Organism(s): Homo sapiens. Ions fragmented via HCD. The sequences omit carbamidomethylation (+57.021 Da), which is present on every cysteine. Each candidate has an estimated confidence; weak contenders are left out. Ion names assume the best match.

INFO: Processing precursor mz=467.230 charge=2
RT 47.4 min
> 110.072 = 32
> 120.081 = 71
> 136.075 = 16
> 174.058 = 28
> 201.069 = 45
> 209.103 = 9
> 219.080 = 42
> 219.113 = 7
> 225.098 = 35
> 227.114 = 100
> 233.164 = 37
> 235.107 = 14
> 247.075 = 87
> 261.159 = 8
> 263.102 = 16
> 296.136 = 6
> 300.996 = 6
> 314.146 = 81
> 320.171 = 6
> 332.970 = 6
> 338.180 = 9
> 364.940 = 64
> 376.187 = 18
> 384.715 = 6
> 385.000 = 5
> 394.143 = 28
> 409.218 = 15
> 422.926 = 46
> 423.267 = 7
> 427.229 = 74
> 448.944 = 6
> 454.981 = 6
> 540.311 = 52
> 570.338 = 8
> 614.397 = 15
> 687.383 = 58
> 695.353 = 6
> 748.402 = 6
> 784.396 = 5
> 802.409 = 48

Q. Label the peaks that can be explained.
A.
110.072: Imm-H
120.081: Imm-F
209.103: y2-H2O
219.080: a2
225.098: internal SH
227.114: y2
233.164: internal FI-CO
235.107: internal DF-CO
247.075: b2
261.159: internal FI
263.102: internal DF
296.136: y3-H2O
314.146: y3
320.171: internal LSH-H2O
338.180: internal LSH
376.187: internal DFI
394.143: b3
409.218: y4-H2O
427.229: y4
540.311: y5
687.383: y6
784.396: y7-H2O
802.409: y7

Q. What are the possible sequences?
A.
1) MDFILSHA (0.99)

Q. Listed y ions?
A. y2, y3, y4, y5, y6 and y7.